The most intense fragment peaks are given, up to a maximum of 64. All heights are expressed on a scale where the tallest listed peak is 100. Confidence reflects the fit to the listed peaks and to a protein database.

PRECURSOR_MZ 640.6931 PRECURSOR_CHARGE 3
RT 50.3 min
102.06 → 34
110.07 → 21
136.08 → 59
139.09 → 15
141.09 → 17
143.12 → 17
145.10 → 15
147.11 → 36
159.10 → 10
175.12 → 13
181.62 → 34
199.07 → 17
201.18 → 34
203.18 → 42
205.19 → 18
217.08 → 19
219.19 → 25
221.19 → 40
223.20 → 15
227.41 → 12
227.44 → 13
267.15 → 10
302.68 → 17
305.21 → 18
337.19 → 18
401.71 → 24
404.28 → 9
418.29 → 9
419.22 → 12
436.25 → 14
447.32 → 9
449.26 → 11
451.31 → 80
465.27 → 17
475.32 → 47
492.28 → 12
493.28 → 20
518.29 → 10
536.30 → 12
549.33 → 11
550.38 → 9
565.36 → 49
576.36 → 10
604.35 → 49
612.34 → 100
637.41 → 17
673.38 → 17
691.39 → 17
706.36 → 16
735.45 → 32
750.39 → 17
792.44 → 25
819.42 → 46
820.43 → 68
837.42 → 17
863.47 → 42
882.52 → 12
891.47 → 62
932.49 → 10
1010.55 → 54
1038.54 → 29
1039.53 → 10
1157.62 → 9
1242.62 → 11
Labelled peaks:
y1: 451.31
b4: 820.43
b5: 891.47
b2: 604.35
y2: 565.36
a5: 863.47
immonium E: 102.06
y4: 735.45
b6: 1038.54
a4: 792.44
intact tag: 305.21
b3: 691.39
b3-H2O: 673.38
y5: 882.52
b8: 1242.62
a2: 576.36
b1: 418.29
Peptide candidates:
1) [iTRAQ8plex]-IE[Carbamidomethyl]SEAFFGLNK[iTRAQ8plex] - 65%
Measured neutral mass: 1919.057 Da

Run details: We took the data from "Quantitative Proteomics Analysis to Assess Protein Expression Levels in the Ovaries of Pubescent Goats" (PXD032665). Sample: Capra hircus. The sample: strain: Anhui white goat; material: ovary; itraq mix: prepubertal and pubertal ovaries. Protease: trypsin. Mass spectrometer used: Q Exactive HF.